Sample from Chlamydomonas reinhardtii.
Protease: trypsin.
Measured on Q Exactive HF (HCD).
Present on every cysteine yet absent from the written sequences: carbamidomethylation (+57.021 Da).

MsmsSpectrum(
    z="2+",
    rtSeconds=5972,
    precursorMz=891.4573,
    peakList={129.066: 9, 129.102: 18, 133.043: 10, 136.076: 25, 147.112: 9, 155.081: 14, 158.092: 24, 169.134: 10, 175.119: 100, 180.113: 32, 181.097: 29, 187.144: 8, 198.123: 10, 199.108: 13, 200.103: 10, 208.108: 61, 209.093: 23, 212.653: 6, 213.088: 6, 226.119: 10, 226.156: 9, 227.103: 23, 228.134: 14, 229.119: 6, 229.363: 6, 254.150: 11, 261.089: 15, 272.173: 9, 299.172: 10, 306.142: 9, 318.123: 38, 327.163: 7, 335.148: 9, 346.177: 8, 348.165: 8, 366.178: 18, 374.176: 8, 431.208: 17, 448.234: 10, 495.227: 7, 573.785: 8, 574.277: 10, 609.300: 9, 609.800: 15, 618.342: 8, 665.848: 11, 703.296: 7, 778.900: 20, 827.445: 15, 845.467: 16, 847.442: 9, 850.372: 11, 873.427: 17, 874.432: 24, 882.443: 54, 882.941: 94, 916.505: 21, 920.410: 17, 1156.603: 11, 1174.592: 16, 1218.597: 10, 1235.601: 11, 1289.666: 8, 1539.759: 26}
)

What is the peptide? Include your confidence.
* QPPEREEAVQAVICR (0.99)

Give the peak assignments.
{"y1": 175.12, "y2": 335.15, "y3": 448.23, "y5": 618.34, "y7": 845.47, "y8": 916.51, "y10": 1174.59, "y11(2+)": 665.85, "y13(2+)": 778.90, "b2": 226.12, "b11": 1235.60, "y1-NH3": 158.09, "y2-NH3": 318.12, "y3-NH3": 431.21, "y13-NH3": 1539.76, "b2-H2O": 208.11, "b2-NH3": 209.09, "b3-NH3": 306.14, "b8-NH3": 920.41, "b10-H2O(2+)": 573.79, "b10-NH3(2+)": 574.28, "b11-H2O(2+)": 609.30, "a2": 198.12, "prec-H2O(2+)": 882.44, "prec-NH3(2+)": 882.94, "internal PE-CO": 199.11, "internal QA": 200.10, "internal PE": 227.10, "internal VQ": 228.13, "internal AVQ": 299.17, "immonium C(cam)": 133.04}

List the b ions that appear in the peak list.
b2 and b11.

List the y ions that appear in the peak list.
y1, y2, y3, y5, y7, y8, y10, y11 and y13.

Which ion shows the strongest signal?
Peak at m/z 175.119, assigned y1: the last residue (R), charge 1+.